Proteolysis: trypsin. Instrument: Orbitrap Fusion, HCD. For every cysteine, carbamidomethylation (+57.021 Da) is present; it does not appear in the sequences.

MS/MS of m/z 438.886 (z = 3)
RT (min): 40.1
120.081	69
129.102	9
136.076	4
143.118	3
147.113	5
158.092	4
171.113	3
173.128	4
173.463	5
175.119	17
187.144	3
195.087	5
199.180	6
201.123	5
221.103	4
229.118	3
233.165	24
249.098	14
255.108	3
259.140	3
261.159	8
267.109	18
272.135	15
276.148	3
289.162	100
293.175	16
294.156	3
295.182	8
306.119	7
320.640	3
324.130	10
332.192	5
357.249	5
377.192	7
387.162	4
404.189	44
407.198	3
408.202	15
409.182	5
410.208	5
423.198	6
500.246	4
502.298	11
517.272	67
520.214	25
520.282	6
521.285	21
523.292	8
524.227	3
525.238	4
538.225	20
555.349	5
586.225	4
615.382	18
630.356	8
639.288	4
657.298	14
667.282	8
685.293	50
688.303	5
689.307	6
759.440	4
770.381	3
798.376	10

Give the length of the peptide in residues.
Number of residues: 11.

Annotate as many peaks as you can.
{"y1 +R": 175.119, "y2 +N": 289.162, "y3 +D": 404.189, "y4 +L": 517.272, "y4^2": 259.140, "y5 +L": 630.356, "b2 +EH": 267.109, "b3 +G": 324.130, "b4 +V": 423.198, "b5 +D": 538.225, "b6 +F": 685.293, "b7 +L": 798.376, "y1-17": 158.092, "y2-17": 272.135, "y3-17": 387.162, "y4-17": 500.246, "b2-18": 249.098, "b3-18": 306.119, "b5-18": 520.214, "b6-18": 667.282, "a6": 657.298, "a7": 770.381, "int HG": 195.087, "int LD-28": 201.123, "int LD": 229.118, "int FL-28": 233.165, "int FL": 261.159, "int HGV": 294.156, "int HGVD": 409.182, "immonium F": 120.081}

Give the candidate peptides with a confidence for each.
EHGVDFLLDNR
Estimated confidence: 99%

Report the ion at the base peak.
m/z 289.162 is y2: the last 2 residues (NR), charge 1+.

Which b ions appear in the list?
b2, b3, b4, b5, b6 and b7.